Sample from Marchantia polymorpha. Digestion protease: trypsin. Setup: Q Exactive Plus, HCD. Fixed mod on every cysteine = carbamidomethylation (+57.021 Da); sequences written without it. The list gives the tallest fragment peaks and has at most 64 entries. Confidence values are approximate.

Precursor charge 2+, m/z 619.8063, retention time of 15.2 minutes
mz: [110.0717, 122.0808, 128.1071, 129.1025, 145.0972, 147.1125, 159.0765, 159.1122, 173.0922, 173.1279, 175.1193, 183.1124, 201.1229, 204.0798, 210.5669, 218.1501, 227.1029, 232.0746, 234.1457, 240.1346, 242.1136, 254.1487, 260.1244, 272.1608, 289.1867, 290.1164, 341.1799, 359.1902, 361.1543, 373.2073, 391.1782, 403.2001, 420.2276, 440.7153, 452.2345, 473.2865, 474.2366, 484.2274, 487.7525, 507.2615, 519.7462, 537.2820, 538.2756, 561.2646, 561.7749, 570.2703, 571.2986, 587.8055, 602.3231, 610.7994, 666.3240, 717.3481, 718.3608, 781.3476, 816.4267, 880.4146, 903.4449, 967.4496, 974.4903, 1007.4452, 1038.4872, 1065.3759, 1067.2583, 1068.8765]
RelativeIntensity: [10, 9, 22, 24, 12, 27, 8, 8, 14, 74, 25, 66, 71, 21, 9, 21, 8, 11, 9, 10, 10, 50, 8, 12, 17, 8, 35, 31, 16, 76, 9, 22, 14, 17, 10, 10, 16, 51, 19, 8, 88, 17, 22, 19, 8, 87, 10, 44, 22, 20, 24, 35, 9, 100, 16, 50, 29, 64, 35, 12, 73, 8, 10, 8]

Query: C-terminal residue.
Residue: arginine (R).

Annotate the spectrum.
145.0972 int(TA-CO) | 159.0765 int(AS) | 173.0922 int(TA) | 173.1279 a2+ | 175.1193 y1+ | 183.1124 b2-H2O+ | 201.1229 b2+ | 242.1136 int(TAS-H2O) | 254.1487 b3-H2O+ | 260.1244 int(TAS) | 272.1608 b3+ | 341.1799 b4-H2O+ | 359.1902 b4+ | 391.1782 y6++ | 440.7153 y7++ | 484.2274 y8++ | 519.7462 y9++ | 537.2820 y4+ | 561.2646 y10-H2O++ | 570.2703 y10++ | 587.8055 precursor-CH4SO++ | 602.3231 y5-CH4SO+ | 610.7994 precursor-H2O++ | 666.3240 y5+ | 717.3481 y6-CH4SO+ | 781.3476 y6+ | 880.4146 y7+ | 903.4449 y8-CH4SO+ | 967.4496 y8+ | 974.4903 y9-CH4SO+ | 1038.4872 y9+

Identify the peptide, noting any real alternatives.
VTASVDESM[Oxidation]KR, near certain, 99%

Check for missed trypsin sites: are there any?
Number missed: 1, directly after K10.

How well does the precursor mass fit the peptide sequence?
The expected m/z is 619.8059, making the error +0.6 ppm.

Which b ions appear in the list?
b2, b3 and b4.

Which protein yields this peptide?
NADP-dependent oxidoreductase domain-containing protein (AXG93_1200s1250, A0A176WKV5), residues 103 to 113 (not unique: other genes encoding it, 1).